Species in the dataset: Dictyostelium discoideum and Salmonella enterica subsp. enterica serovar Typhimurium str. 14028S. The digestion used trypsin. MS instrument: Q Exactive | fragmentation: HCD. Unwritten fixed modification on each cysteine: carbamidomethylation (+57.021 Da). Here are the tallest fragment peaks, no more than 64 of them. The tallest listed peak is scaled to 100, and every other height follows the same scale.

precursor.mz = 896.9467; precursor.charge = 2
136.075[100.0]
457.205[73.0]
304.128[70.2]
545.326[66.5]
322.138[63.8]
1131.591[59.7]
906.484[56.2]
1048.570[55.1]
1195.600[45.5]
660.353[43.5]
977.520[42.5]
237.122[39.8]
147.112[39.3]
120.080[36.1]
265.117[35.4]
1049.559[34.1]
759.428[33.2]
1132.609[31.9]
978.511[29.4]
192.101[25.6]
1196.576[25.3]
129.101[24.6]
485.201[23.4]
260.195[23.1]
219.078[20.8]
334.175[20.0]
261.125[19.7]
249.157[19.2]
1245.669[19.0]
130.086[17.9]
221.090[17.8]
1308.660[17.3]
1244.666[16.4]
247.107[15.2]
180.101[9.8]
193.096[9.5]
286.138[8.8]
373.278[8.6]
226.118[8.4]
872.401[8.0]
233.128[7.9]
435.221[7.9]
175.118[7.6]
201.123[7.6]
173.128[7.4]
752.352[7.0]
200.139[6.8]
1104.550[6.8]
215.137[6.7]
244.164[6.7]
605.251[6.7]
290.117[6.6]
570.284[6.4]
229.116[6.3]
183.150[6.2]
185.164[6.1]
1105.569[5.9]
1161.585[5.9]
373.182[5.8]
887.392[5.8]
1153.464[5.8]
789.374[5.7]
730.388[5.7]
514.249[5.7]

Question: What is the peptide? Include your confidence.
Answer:
1) YTGYIM[+15.9949]AAFVDGDIIK: 99%

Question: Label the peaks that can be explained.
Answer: 120.08 = immonium F, 129.10 = y1-H2O, 130.09 = y1-NH3, 136.08 = immonium Y, 147.11 = y1, 193.10 = int GY-CO, 201.12 = int DI-CO, 219.08 = int M[+15.9949]A, 221.09 = int GY, 229.12 = int DI, 237.12 = a2, 247.11 = b2-H2O, 260.20 = y2, 261.13 = int IM[+15.9949], 265.12 = b2, 286.14 = int GDI, 290.12 = int M[+15.9949]AA, 304.13 = b3-H2O, 322.14 = b3, 334.18 = int GYI, 373.28 = y3, 435.22 = int TGYI, 457.21 = a4, 485.20 = b4, 545.33 = y5, 660.35 = y6, 752.35 = b7-CH4SO, 759.43 = y7, 887.39 = b8, 906.48 = y8, 977.52 = y9, 1048.57 = y10, 1195.60 = y11

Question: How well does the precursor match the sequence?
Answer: Computed m/z 896.9449, giving +2.0 ppm error.